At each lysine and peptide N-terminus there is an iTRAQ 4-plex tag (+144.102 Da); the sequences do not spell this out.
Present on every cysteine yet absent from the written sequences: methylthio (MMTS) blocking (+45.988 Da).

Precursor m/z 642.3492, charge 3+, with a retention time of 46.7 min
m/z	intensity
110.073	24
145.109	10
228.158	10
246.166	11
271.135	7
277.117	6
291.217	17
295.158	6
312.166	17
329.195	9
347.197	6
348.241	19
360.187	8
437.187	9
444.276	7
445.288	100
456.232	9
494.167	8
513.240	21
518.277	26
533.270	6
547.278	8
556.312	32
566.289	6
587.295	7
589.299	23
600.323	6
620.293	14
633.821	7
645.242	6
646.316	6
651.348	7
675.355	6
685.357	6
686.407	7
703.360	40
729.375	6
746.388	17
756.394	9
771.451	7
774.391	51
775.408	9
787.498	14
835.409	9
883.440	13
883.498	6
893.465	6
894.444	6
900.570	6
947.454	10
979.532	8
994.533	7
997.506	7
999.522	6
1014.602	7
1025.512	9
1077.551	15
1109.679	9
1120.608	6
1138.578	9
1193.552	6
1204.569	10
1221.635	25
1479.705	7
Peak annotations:
m/z 291.217: y1
m/z 348.241: y2
m/z 445.288: y3
m/z 787.498: y6
m/z 900.570: y7
m/z 1014.602: y8
m/z 518.277: b4
m/z 589.299: b5
m/z 646.316: b6
m/z 703.360: b7
m/z 774.391: b8
m/z 456.232: b9^2
m/z 1025.512: b10
m/z 513.240: b10^2
m/z 1138.578: b11
m/z 556.312: y4-NH3
m/z 329.195: b2-H2O
m/z 685.357: b7-H2O
m/z 756.394: b8-H2O
m/z 1221.635: b12-H2O
m/z 675.355: a7
m/z 997.506: a10
m/z 110.073: H immonium
m/z 145.109: intact tag
Best candidate: TTGNAGGAHNLTLQPGK
Conf.: firm
Elemental formula: C76[13C]6H137N25[15N]2O26 | Cleavages seen: 11 of 16 | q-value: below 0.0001 | Protein match: Metalloprotease PmbA (DN052_04650, A0A2W1KSM5) | Residues: 339-355 | Protein's organism: Acidithiobacillus ferrooxidans | Stretches of unproven order: T1-N4, T12-Q14

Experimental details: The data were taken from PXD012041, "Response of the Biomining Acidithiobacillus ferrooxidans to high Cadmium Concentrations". The sample analysed here came from Acidithiobacillus ferrooxidans ATCC 53993. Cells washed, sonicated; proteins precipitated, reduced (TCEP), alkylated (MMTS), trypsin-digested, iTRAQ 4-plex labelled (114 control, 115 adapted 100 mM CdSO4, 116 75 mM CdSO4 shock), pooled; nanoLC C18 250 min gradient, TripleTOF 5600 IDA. Sample conditions: strain: ATCC 53993; material: cells; itraq mix: control (114), adapted to 100 mM CdSO4 (115), 60 min shock in 75 mM CdSO4 (116). enzyme=trypsin. The measurements were made on TripleTOF 5600.